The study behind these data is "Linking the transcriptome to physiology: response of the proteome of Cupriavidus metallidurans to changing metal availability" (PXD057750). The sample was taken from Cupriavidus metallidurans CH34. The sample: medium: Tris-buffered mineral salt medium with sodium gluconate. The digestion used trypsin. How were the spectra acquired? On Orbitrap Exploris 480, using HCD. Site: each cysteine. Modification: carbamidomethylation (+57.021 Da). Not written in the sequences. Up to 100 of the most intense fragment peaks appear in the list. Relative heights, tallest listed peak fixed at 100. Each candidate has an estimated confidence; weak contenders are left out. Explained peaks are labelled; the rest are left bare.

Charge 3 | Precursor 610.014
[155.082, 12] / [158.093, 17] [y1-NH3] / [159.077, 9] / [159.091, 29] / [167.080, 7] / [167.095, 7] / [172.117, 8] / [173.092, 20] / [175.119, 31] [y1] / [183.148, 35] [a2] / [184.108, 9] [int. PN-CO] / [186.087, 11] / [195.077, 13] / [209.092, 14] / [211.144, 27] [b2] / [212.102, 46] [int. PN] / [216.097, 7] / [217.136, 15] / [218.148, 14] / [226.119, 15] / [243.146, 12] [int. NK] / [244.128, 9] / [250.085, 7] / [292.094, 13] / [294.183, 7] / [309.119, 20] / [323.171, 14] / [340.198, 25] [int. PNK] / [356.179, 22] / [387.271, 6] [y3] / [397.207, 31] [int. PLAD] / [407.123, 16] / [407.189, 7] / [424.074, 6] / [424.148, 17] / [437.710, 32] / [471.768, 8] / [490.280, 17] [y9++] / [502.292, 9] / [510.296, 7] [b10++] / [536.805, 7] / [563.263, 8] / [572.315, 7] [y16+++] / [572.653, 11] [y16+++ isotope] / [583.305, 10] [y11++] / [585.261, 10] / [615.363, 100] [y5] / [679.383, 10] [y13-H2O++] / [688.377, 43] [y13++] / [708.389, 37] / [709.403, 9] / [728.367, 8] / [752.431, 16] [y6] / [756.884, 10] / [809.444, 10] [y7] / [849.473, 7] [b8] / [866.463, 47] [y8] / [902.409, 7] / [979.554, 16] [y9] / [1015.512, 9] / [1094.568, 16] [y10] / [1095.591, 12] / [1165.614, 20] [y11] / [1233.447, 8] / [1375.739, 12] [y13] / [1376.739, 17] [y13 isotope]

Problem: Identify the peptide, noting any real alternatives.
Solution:
#1 LPNKPLADIGGHPMIVR (99%)